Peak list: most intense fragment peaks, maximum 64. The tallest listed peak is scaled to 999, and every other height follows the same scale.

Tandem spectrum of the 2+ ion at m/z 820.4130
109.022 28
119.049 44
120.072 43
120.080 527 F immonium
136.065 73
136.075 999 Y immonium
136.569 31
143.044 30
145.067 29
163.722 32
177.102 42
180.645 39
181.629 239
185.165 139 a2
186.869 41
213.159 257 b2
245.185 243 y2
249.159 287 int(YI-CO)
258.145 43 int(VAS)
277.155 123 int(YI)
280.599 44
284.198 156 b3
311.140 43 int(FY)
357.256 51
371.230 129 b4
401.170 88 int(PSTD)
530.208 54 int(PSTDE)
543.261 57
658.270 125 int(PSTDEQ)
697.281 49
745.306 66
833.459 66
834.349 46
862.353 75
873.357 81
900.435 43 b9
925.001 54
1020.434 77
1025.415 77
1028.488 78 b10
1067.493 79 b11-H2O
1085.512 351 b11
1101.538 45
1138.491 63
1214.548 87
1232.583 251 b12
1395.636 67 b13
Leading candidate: LVASPSTDEQGFYIL
Probability: 99%
Other possibilities: none close
PTMs: none | Elemental formula: C75H114N16O25 | Monoisotopic mass: 1638.8141 Da | Bond coverage: 8 of 14 | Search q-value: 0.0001 | Order not fixed by the main ion series: L1-V2, P5-E9

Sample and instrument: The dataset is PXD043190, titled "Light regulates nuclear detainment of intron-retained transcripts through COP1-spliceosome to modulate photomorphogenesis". The sample was sourced from Arabidopsis thaliana. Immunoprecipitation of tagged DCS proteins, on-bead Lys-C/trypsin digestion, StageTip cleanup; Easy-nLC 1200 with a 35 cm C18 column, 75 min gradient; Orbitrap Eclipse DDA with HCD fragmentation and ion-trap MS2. Digested with trypsin. The spectra were recorded with HCD fragmentation.